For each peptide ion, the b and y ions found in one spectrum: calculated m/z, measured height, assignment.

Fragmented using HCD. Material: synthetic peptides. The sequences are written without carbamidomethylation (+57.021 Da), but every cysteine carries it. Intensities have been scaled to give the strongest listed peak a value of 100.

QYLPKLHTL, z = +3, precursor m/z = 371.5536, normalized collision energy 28
132.1019[17] = y1
233.1496[24] = y2
292.1292[3] = b2
306.1974[4] = y5++
354.7238[100] = y6++
370.2085[16] = y3
405.2133[5] = b3
411.2658[13] = y7++
440.7556[2] = b7++
483.2926[18] = y4
491.2794[9] = b8++
492.7975[2] = y8++
611.3875[24] = y5
708.4403[42] = y6

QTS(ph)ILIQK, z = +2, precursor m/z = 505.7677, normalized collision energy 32
147.1128[58] = y1
230.1135[6] = b2
275.1714[53] = y2
388.2554[58] = y3
397.1119[3] = b3
501.3395[100] = y4
510.1960[2] = b4
614.4236[14] = y5
781.4219[9] = y6

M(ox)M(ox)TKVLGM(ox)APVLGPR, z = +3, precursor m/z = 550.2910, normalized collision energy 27
295.0781[6] = b2
319.7029[55] = y6++
329.1932[16] = y3
355.2214[7] = y7++
397.2010[2] = b7++
428.7391[2] = y8++
442.2773[27] = y4
470.7187[16] = b8++
506.2372[20] = b9++
524.2207[2] = b4
541.3456[13] = y5
554.7636[4] = b10++
604.2978[4] = b11++
623.2891[4] = b5
627.3735[2] = y12++
638.3984[100] = y6
677.8974[12] = y13++
709.4355[20] = y7
736.3732[3] = b6
751.4151[4] = y14++
793.3947[3] = b7
856.4709[3] = y8
913.4924[5] = y9
940.4301[2] = b8
1011.4672[10] = b9

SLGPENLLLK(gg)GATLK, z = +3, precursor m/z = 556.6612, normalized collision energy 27
147.1128[3] = y1
201.1234[20] = b2
258.1448[4] = b3
260.1969[2] = y2
361.2445[3] = y3
366.2242[3] = y6++
422.7662[5] = y7++
432.2816[2] = y4
479.3082[3] = y8++
489.3031[16] = y5
592.8717[1] = y10++
598.2831[2] = b6
657.3930[2] = y11++
705.9194[17] = y12++
711.3672[3] = b7
731.4410[14] = y6
734.4301[100] = y13++
790.9722[1] = y14++
824.4512[1] = b8
844.5251[16] = y7
957.6091[11] = y8
1070.6932[3] = y9
1184.7361[2] = y10

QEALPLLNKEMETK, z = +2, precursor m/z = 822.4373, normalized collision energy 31
147.1128[6] = y1
248.1605[13] = y2
258.1085[23] = b2
329.1456[54] = b3
377.2031[3] = y3
442.2296[11] = b4
508.2436[4] = y4
601.8261[28] = y10++
634.3394[3] = b11++
637.2861[6] = y5
652.3665[5] = b6
658.3682[5] = y11++
693.8867[3] = y12++
765.3811[8] = y6
879.4241[9] = y7
992.5081[11] = y8
1105.5922[6] = y9
1202.6449[100] = y10
1315.7290[7] = y11
1386.7661[8] = y12
1396.7141[3] = b12

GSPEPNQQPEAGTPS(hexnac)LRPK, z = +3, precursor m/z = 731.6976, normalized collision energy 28
145.0608[8] = b2
242.1135[7] = b3
244.1656[6] = y2
371.1561[28] = b4
400.2667[3] = y3
450.7611[8] = y6++
513.3508[1] = y4
565.3142[1] = y9++
582.2518[3] = b6
678.3619[18] = y11++
710.3104[5] = b7
742.3912[3] = y12++
838.3690[13] = b8
863.4420[2] = y14++
900.5149[36] = y6
911.9683[100] = y15++
976.4896[6] = y16++
1001.5626[2] = y7
1025.0160[14] = y17++
1058.5841[9] = y8
1064.4644[1] = b10
1129.6212[4] = y9
1355.7166[12] = y11

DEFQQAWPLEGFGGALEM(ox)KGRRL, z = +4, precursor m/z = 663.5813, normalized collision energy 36
132.1019[6] = y1
245.0768[68] = b2
288.2030[3] = y2
388.7316[3] = y6++
392.1452[15] = b3
401.8924[2] = y11+++
450.9152[3] = y12+++
453.2529[2] = y7++
509.7950[3] = y8++
520.2038[10] = b4
545.3135[4] = y9++
573.8242[13] = y10++
582.9822[46] = y16+++
602.3350[46] = y11++
645.0086[6] = y17+++
648.2624[9] = b5
675.8692[20] = y12++
704.3799[85] = y13++
719.2995[37] = b6
768.9012[100] = y14++
825.4432[38] = y15++
873.9696[93] = y16++
905.3788[12] = b7
967.0093[5] = y17++
1002.5278[5] = y18++
1066.5571[2] = y19++

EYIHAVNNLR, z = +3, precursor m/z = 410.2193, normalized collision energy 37
175.1190[100] = y1
288.2030[46] = y2
293.1132[1] = b2
402.2459[42] = y3
412.2303[26] = y7++
414.2060[10] = b7++
516.2889[59] = y4
543.2562[2] = b4
614.2933[1] = b5
615.3573[28] = y5
686.3944[56] = y6
823.4533[6] = y7